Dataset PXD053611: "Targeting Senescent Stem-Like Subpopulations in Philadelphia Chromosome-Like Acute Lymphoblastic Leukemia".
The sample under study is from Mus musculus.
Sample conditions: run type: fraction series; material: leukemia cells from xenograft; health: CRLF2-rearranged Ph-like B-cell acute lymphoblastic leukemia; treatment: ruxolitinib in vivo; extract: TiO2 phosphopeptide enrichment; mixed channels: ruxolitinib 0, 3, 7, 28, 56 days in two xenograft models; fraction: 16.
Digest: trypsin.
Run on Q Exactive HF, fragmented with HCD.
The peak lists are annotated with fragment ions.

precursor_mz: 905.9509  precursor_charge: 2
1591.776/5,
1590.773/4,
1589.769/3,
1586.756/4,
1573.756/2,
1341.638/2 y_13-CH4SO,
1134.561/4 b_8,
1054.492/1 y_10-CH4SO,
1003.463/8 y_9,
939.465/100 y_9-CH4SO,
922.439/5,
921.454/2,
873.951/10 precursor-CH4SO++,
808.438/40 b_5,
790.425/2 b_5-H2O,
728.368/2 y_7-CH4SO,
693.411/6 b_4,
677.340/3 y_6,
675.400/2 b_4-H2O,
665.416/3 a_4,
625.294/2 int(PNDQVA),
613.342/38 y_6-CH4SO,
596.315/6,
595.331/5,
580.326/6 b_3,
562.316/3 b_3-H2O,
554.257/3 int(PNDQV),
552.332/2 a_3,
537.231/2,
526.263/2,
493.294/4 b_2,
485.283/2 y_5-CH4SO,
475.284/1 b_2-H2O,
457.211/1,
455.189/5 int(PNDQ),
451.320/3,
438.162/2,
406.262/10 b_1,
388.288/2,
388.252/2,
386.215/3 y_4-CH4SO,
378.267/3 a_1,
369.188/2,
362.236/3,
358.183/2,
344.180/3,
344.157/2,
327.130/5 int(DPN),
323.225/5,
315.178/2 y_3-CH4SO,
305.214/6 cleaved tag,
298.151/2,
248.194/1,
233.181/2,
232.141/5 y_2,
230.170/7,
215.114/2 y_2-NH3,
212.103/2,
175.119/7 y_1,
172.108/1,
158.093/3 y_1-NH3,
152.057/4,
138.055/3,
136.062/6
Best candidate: (+304.21)-TSSLDPNDQVAM(+15.99)GR
Estimated confidence: 99%
Error: +1.1 ppm
Cleavages seen: 8 of 13
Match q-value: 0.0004
Protein: Protein AATF (Aatf, Q9JKX4)
Location: 442-455
Taxon: Mus musculus
Neutral mass: 1809.887 Da
Residues the ladder does not order: P6-D8, Q9-M12